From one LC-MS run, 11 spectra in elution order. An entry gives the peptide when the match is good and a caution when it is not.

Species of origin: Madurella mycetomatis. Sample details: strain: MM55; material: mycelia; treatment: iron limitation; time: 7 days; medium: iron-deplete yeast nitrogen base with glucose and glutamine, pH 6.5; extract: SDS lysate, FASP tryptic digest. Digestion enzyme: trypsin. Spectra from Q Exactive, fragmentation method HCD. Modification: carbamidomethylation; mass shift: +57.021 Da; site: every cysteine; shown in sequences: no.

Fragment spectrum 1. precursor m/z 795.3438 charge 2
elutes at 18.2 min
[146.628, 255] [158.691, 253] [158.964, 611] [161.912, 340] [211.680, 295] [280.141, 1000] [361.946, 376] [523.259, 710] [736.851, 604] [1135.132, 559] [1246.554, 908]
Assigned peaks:
523.259  y4
280.141  b3 +AAH
Ranked matches:
1. AAHAM[Oxidation]ENGPGDYNAR (prob. 60%)
2. other (prob. 40%)

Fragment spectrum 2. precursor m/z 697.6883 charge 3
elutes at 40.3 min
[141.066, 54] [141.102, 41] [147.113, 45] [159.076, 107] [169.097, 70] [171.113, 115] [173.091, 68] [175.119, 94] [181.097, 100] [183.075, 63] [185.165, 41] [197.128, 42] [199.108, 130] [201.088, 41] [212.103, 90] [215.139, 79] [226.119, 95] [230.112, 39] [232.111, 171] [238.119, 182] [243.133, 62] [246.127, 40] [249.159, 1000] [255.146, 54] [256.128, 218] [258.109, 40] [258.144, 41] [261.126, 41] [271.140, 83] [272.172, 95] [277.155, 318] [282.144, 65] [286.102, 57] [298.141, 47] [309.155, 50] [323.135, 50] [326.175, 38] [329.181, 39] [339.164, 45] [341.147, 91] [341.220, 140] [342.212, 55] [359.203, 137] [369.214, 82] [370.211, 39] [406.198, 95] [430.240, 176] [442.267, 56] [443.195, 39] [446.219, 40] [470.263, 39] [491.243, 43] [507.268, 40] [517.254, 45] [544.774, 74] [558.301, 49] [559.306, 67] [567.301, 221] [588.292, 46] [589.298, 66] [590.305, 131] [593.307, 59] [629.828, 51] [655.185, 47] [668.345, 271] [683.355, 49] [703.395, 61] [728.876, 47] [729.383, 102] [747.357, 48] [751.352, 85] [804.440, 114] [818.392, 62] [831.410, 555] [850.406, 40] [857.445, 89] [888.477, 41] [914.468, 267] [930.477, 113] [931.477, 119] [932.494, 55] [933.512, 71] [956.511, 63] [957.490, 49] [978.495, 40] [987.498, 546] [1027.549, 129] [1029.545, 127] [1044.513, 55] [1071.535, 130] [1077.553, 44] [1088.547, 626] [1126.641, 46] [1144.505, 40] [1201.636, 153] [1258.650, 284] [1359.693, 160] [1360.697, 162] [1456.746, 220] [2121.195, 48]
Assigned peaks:
175.119  y1 +R
272.172  y2 +P
359.203  y3 +S
430.240  y4 +A
567.301  y5 +H
668.345  y6 +T
831.410  y7 +Y
930.477  y8 +V
987.498  y9 +G
1088.547  y10 +T
544.774  y10^2
1201.636  y11 +L
1258.650  y12 +G
629.828  y12^2
1359.693  y13 +T
1456.746  y14 +P
728.876  y14^2
277.155  b2 +YL
406.198  b3 +E
255.146  y2-NH3
249.159  a2
141.066  int. GT-H2O
159.076  int. GT
171.113  int. GL
173.091  int. EA-CO
181.097  int. TP-H2O
183.075  int. EA-H2O
197.128  int. LT-H2O
199.108  int. TP
201.088  int. EA
212.103  int. AGT-H2O
215.139  int. LT
230.112  int. AGT
238.119  int. GTP-H2O
243.133  int. LE
256.128  int. GTP
258.109  int. EAG
258.144  int. TGV
329.181  int. GLTG
369.214  int. PTGL
470.263  int. PTGLT
931.477  y8 iso1
1360.697  y13 iso1
Ranked matches:
1. YLEAGTPTGLTGVYTHASPR (prob. 99%)
Modified residues: none
Bond coverage: 16 of 19
Organism: Madurella mycetomatis

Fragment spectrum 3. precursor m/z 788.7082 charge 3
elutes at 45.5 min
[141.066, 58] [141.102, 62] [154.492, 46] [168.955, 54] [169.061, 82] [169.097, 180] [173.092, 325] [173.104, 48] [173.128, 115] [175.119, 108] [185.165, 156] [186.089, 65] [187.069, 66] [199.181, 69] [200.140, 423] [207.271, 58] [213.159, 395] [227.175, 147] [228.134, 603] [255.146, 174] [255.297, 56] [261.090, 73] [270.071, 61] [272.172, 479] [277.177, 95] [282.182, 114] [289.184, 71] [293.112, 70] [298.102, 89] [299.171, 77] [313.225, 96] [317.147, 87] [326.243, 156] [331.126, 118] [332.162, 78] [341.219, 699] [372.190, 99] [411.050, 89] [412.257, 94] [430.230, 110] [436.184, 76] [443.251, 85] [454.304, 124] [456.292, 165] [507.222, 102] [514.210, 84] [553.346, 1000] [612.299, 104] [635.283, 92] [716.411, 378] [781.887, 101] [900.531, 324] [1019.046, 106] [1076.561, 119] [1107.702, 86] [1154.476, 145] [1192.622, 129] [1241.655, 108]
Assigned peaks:
175.119  y1 +R
272.172  y2 +P
456.292  y4 +AL
553.346  y5 +P
277.177  y5^2
716.411  y6 +Y
900.531  y8 +IA
187.069  b2 +EG
255.146  y2-NH3
169.061  b2-H2O
298.102  b3-H2O
1154.476  b10-H2O
282.182  int. PAL
332.162  int. AYP
372.190  int. QDK
Ranked matches:
1. EGEDQNQDKQYEIAYPALPR (prob. 90%)
Modified residues: none
Bond coverage: 7 of 19
Organism: Madurella mycetomatis

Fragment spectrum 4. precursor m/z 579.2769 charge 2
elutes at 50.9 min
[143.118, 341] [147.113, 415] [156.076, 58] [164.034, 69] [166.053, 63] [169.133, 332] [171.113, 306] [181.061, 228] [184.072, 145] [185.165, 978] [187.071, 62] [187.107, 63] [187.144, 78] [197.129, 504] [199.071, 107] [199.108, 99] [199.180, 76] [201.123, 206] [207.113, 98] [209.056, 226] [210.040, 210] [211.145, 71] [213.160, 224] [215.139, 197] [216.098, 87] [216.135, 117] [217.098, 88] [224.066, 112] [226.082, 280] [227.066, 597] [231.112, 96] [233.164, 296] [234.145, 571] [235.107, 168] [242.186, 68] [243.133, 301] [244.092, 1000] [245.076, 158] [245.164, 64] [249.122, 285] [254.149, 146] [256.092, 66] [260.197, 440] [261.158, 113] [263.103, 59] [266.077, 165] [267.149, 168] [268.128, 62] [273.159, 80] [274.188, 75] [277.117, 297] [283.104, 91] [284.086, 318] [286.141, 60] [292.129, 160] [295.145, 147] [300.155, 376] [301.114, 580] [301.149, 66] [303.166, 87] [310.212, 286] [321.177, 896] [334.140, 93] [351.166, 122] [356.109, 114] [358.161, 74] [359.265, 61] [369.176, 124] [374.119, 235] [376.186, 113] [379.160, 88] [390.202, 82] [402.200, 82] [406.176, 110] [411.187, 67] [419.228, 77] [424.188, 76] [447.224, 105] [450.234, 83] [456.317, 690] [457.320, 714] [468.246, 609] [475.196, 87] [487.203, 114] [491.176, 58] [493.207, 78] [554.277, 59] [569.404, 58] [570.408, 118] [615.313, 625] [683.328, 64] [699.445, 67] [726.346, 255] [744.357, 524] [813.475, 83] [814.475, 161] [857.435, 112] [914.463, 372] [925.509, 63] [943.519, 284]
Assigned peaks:
147.113  y1 +K
234.145  y2 +S
321.177  y3 +S
468.246  y4 +F
615.313  y5 +F
744.357  y6 +E
857.435  y7 +I
914.463  y8 +G
244.092  b2 +DQ
301.114  b3 +G
216.135  y2-H2O
303.166  y3-H2O
450.234  y4-H2O
726.346  y6-H2O
226.082  b2-H2O
227.066  b2-NH3
283.104  b3-H2O
284.086  b3-NH3
216.098  a2
300.155  int. GIE
390.202  int. IEF
406.176  int. EFF-H2O
424.188  int. EFF
447.224  int. GIEF
Ranked matches:
1. DQGIEFFSSK (prob. 99%)
Modified residues: none
Bond coverage: 8 of 9
Organism: Madurella mycetomatis

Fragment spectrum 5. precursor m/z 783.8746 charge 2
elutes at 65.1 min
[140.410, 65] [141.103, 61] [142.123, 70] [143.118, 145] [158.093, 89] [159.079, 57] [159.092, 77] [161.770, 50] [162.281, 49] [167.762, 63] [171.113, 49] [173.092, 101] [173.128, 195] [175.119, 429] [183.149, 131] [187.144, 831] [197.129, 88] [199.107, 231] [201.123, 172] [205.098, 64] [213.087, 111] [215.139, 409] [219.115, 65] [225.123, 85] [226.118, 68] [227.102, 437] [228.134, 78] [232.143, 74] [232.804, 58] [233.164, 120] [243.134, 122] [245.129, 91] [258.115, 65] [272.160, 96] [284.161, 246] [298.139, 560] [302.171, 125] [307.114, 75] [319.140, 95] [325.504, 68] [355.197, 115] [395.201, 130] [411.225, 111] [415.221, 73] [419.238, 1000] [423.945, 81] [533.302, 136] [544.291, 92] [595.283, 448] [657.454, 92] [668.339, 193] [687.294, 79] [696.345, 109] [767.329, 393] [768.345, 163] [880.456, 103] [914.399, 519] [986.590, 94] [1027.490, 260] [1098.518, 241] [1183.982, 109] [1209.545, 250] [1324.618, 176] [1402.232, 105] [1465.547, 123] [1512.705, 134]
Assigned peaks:
175.119  y1 +R
232.143  y2 +G
395.201  y3 +Y
595.283  y5 +AE
767.329  y7 +GD
914.399  y8 +F
1027.490  y9 +L
1098.518  y10 +A
1324.618  y12 +PE
243.134  b2 +EL
158.093  y1-NH3
1209.545  y11-H2O
225.123  b2-H2O
215.139  a2
298.139  int. PEA
411.225  int. LPEA
Ranked matches:
1. ELPEALFGDAEYGR (prob. 99%)
Modified residues: none
Bond coverage: 9 of 13
Organism: Madurella mycetomatis

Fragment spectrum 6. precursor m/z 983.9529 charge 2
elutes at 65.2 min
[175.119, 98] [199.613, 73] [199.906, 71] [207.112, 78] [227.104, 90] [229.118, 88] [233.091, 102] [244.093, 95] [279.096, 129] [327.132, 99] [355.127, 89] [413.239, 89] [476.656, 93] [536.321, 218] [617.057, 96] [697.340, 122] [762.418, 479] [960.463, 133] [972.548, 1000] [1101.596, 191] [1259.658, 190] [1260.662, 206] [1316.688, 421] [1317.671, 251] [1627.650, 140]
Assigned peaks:
175.119  y1 +R
536.321  y4 +TLF
762.418  y6 +PE
972.548  y8 +PL
1101.596  y9 +E
1259.658  y11 +GT
1316.688  y12 +G
279.096  b2 +YD
227.104  int. EP
244.093  int. DGA
1260.662  y11 iso1
Ranked matches:
1. YDEDGAGGTEPLPETLFR (prob. 90%)
Modified residues: none
Bond coverage: 8 of 17
Organism: Madurella mycetomatis

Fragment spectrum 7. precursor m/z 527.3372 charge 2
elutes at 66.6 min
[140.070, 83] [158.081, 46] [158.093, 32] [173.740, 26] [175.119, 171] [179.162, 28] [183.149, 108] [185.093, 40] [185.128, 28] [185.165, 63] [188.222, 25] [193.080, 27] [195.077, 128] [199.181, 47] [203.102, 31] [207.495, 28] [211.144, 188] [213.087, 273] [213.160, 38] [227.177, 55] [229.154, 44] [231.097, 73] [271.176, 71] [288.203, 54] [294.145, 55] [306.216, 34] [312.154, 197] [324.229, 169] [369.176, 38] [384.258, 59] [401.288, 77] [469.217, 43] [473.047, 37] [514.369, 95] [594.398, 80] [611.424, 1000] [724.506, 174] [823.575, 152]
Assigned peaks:
175.119  y1 +R
288.203  y2 +L
401.288  y3 +L
514.369  y4 +L
611.424  y5 +P
306.216  y5^2
724.506  y6 +I
823.575  y7 +V
231.097  b2 +ET
158.093  y1-NH3
271.176  y2-NH3
384.258  y3-NH3
594.398  y5-NH3
213.087  b2-H2O
312.154  b3-H2O
203.102  a2
183.149  int. IP-CO
185.165  int. VI-CO
199.181  int. LL-CO
211.144  int. IP
213.160  int. VI
227.177  int. LL
324.229  int. IPL
Ranked matches:
1. ETVIPLLLR (prob. 99%)
Modified residues: none
Bond coverage: 7 of 8
Organism: Madurella mycetomatis

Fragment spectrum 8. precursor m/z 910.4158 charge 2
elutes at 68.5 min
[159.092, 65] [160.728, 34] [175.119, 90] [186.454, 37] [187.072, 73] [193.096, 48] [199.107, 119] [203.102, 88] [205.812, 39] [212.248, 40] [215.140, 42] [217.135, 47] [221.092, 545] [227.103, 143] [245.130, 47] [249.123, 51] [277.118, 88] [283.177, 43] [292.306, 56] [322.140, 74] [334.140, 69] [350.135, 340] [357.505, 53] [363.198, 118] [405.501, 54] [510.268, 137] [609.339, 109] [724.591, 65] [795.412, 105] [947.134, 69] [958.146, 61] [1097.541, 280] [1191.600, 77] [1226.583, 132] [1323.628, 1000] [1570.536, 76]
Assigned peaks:
175.119  y1 +R
363.198  y3 +ST
510.268  y4 +F
609.339  y5 +V
795.412  y6 +W
1097.541  y9 +STN
1226.583  y10 +E
1323.628  y11 +P
221.092  b2 +YG
350.135  b3 +E
193.096  a2
322.140  a3
187.072  int. GE
199.107  int. PE-CO
217.135  int. FP-CO
227.103  int. PE
245.130  int. FP
249.123  int. EF-CO
277.118  int. EF
334.140  int. GEF
159.092  W immonium
Ranked matches:
1. YGEFPESTNWVFSTR (prob. 99%)
Modified residues: none
Bond coverage: 10 of 14
Organism: Madurella mycetomatis

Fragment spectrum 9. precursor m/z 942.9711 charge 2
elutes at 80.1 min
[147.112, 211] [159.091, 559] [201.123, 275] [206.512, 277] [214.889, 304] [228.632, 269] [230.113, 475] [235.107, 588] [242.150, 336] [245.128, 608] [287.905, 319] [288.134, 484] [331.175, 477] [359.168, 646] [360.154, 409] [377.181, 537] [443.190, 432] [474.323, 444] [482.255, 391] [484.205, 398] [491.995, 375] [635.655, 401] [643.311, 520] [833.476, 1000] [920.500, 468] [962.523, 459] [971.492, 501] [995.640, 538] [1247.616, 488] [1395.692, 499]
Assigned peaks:
147.112  y1 +K
474.323  y4 +TLL
833.476  y7 +PFD
920.500  y8 +S
1395.692  y12
230.113  b3 +AAS
377.181  b4 +F
1247.616  y11-NH3
359.168  b4-H2O
360.154  int. PFD
Ranked matches:
1. AASFIMQSESPFDTLLK (prob. 90%)
Modified residues: none
Bond coverage: 7 of 16
Organism: Madurella mycetomatis

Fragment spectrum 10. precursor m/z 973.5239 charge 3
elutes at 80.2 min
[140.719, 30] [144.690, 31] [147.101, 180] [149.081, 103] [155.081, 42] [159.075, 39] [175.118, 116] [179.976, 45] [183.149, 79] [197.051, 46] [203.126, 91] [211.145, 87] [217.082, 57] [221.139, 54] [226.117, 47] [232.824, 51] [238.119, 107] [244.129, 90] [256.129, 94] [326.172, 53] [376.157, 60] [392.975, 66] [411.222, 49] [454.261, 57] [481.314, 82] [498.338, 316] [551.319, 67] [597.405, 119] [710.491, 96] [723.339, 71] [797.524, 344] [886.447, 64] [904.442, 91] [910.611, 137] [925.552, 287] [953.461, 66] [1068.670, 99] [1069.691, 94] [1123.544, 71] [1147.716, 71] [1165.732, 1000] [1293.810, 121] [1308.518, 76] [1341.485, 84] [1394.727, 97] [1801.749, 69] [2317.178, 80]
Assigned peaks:
175.118  y1 +R
498.338  y4 +PIL
597.405  y5 +V
710.491  y6 +L
797.524  y7 +S
910.611  y8 +I
1068.670  y10 +GT
1165.732  y11 +P
1293.810  y12 +Q
244.129  b2 +DK
904.442  b8
481.314  y4-NH3
1147.716  y11-H2O
226.117  b2-H2O
886.447  b8-H2O
155.081  int. PG
159.075  int. GT
183.149  int. PL-CO
211.145  int. PL
217.082  int. SE
238.119  int. PGT-H2O
256.129  int. PGT
723.339  int. PLGYEY
Ranked matches:
1. DKTPLGYEYQTSEIQPGTISLVPILR (prob. 90%)
Modified residues: none
Bond coverage: 11 of 25
Organism: Madurella mycetomatis

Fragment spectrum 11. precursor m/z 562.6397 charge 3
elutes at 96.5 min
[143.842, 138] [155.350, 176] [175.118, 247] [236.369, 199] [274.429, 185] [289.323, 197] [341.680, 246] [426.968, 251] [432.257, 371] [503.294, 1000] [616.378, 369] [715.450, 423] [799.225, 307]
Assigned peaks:
175.118  y1 +R
432.257  y4 +SAV
503.294  y5 +A
616.378  y6 +L
715.450  y7 +V
Ranked matches:
1. GNEESVLLEVLASAVR (prob. 90%)
Modified residues: none
Bond coverage: 5 of 15
Organism: Madurella mycetomatis